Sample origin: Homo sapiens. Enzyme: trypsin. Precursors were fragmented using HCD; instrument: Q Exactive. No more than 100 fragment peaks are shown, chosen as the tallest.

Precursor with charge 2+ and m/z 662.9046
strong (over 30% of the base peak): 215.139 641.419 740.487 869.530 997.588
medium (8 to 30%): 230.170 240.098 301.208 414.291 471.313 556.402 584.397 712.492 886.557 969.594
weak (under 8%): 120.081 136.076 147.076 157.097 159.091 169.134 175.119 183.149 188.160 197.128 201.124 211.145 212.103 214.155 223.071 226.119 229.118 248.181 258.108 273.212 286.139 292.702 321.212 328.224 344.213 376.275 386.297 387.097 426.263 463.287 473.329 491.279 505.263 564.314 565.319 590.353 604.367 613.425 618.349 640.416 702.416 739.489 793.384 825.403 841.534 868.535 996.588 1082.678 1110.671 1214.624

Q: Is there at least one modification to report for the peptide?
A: Yes. Reportable: a TMT 6/10/11-plex tag on the N-terminus.

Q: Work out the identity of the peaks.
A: 215.139 [y2 +PV], 328.224 [y3 +L], 301.208 [b1 +(tmt)-A], 414.291 [b2 +L], 471.313 [b3 +G], 584.397 [b4 +L], 641.419 [b5 +G], 740.487 [b6 +V], 869.530 [b7 +E], 997.588 [b8 +Q], 1110.671 [b9 +L], 197.128 [y2-H2O], 273.212 [a1], 386.297 [a2], 556.402 [a4], 613.425 [a5], 712.492 [a6], 841.534 [a7], 969.594 [a8], 1082.678 [a9], 157.097 [int(GV)], 183.149 [int(LP-CO)], 201.124 [int(VE-CO)], 211.145 [int(LP)], 229.118 [int(VE)], 240.098 [int(EQ-H2O)], 258.108 [int(EQ)], 286.139 [int(GVE)], 230.170 [intact tag]

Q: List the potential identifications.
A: (tmt)-ALGLGVEQLPV (confident, 99%)